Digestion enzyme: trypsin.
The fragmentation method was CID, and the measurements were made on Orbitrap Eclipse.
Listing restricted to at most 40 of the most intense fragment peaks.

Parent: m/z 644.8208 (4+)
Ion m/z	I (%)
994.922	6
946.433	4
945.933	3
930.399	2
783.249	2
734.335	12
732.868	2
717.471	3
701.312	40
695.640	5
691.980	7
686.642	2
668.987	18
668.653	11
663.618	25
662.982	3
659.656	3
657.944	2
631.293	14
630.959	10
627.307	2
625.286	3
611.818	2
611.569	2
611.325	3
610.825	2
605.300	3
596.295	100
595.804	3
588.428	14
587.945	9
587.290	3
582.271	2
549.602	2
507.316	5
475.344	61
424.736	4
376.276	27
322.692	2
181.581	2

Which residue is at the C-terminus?
Lysine [K].

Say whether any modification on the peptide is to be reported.
Yes, specifically a TMT 6/10/11-plex tag on the N-terminus, a TMT 6/10/11-plex tag on K1, phosphorylation on S9 and a TMT 6/10/11-plex tag on K15.

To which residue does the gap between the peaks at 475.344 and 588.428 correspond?
Gap of 113.084 observed, consistent with residue mass 113.084 for leucine or isoleucine (L/I).

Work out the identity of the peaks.
y1 376.28, y2 475.34, y3 588.43, b6 2+ 610.83, b6 2+ isotope 611.33, b12 3+ 663.62, b13 3+ 701.31, y4 717.47, b14 3+ 734.34, b11 2+ 930.40, b12-H3PO4 2+ 945.93, y14-H3PO4 2+ 946.43, b12 2+ 994.92

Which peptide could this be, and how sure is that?
(tmt)-K(tmt)HEHDDENS(ph)NDEIVK(tmt) (0.99)

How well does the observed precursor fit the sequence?
Calc. m/z 644.8204, error +0.7 ppm.

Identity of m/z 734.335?
The ion b14 3+ gives the peak at m/z 734.335; it corresponds to the first 14 residues (KHEHDDENSNDEIV), charge 3+.

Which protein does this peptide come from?
Small subunit rRNA processing factor, putative (PF3D7_1207100, Q8I5X4), residues 29 to 43.

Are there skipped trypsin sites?
No cut occurred after K1, so the count is 1.